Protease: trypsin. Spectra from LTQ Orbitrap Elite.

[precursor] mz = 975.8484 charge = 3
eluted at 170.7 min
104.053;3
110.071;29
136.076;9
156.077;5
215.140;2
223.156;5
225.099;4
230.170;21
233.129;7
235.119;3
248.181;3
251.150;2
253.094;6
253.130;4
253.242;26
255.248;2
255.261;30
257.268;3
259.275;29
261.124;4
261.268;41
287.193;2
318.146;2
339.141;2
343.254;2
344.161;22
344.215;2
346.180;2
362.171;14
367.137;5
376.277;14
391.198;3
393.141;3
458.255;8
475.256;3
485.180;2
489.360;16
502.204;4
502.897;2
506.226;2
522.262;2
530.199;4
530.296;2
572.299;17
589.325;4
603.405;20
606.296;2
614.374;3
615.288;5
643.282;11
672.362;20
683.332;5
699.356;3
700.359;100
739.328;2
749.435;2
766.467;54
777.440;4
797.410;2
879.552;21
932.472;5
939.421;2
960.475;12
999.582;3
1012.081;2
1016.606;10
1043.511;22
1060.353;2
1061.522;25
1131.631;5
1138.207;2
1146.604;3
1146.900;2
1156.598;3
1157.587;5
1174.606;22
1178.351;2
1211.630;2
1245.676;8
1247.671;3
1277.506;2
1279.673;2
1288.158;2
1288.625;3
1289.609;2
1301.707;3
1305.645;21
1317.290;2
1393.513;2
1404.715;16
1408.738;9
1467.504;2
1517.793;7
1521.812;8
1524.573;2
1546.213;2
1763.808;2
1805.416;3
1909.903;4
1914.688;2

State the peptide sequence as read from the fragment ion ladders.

Precursor record: m/z 975.8484 | charge 3+ | neutral mass 2924.523 Da.

Reading from the C-terminal end, the y series starts at water plus a proton (19.018):
y1 376.277: +357.259 = K(+229.16)
y2 489.360: +113.083 = L/I
y3 603.405: +114.045 = N
y4 766.467: +163.062 = Y
y5 879.552: +113.085 = L/I
y6 1016.606: +137.054 = H
y7 1131.631: +115.025 = D
y8 1245.676: +114.045 = N
y9 1408.738: +163.062 = Y
y10 1521.812: +113.074 = L/I
Final y -> MH+: 1403.72 = a gap, left open

b series, read from the N-terminus, beginning at a proton (1.007):
b1 287.193: +286.186 = G with the terminal +229.16
b2 344.215: +57.022 = G
b3 458.255: +114.040 = N
b4 572.299: +114.044 = N
b5 700.359: +128.060 = Q
b6 797.410: +97.051 = P
b7 960.475: +163.065 = Y
b8 1061.522: +101.047 = T
b9 1174.606: +113.084 = L/I
b10 1305.645: +131.039 = M
b11 1404.715: +99.070 = V
b12 1517.793: +113.078 = L/I

This spectrum was matched to [TMT6plex]-GGNNQPYTLMVLYNDHIYNLK[TMT6plex], which has a computed mass of 2924.526 Da. These steps cannot tell L from I.

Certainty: 0.99
Ions assigned: 376.277 -> y1, 489.360 -> y2, 603.405 -> y3, 766.467 -> y4, 879.552 -> y5, 1016.606 -> y6, 1131.631 -> y7, 1245.676 -> y8, 1408.738 -> y9, 1521.812 -> y10, 287.193 -> b1, 344.215 -> b2, 458.255 -> b3, 572.299 -> b4, 700.359 -> b5, 797.410 -> b6, 960.475 -> b7, 1061.522 -> b8, 1174.606 -> b9, 1305.645 -> b10, 1404.715 -> b11, 1517.793 -> b12, 749.435 -> y4-17, 999.582 -> y6-17, 683.332 -> b5-17, 1043.511 -> b8-18, 1156.598 -> b9-18, 1157.587 -> b9-17, 1288.625 -> b10-17, 672.362 -> a5, 1146.604 -> a9, 215.140 -> internal-TL, 223.156 -> internal-HI-28, 225.099 -> internal-DH-28, 233.129 -> internal-PY-28, 251.150 -> internal-HI, 253.094 -> internal-DH, 261.124 -> internal-PY, 344.161 -> internal-PYT-18, 346.180 -> internal-TLM, 362.171 -> internal-PYT, 367.137 -> internal-NDH, 391.198 -> internal-LYN, 393.141 -> internal-YND, 475.256 -> internal-PYTL, 506.226 -> internal-LYND, 530.199 -> internal-YNDH, 606.296 -> internal-PYTLM, 104.053 -> immonium M, 110.071 -> immonium H, 136.076 -> immonium Y, 230.170 -> cleaved tag